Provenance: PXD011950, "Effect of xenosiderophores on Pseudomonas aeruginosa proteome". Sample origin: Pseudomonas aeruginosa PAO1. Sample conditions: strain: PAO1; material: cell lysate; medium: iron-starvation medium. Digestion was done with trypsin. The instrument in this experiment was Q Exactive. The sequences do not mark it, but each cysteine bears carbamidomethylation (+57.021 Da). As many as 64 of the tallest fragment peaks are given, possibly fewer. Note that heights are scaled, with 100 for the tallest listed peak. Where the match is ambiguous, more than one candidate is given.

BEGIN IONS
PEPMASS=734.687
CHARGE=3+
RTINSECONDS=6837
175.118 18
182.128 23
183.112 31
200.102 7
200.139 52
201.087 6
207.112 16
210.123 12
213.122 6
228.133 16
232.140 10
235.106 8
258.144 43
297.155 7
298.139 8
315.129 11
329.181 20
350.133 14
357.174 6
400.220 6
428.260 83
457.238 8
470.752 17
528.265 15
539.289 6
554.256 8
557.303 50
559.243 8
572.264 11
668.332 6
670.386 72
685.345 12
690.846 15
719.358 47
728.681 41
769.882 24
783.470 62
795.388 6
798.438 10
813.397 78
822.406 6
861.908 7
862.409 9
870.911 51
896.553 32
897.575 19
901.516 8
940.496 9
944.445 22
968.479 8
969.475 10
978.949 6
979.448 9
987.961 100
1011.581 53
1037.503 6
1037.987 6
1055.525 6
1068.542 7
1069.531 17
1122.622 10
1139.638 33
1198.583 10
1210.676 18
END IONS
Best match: QVSFDSTGPLDDEGRFLYR
ID confidence: 50%
Other candidates: QVSFDSTGPIDDEGRFLYR [50%]
Mass alone cannot separate the I and L versions.
Precursor neutral mass: 2201.039 Da
Fragment matches (top candidate):
987.961  y17++
813.397  y14++
200.139  a2
870.911  y15++
719.358  y12++
728.681  parent-H2O+++
769.882  y13++
944.445  y16++
175.118  y1
470.752  y7++
228.133  b2
207.112  int(SF-CO)
690.846  y11++
528.265  y8++
350.133  int(SFD)
210.123  b2-H2O
862.409  y15-H2O++ isotope
940.496  y7
979.448  y17-NH3++
298.139  b3-NH3
235.106  int(SF)
861.908  y15-H2O++
297.155  b3-H2O
1037.503  y18++
1055.525  y8
978.949  y17-H2O++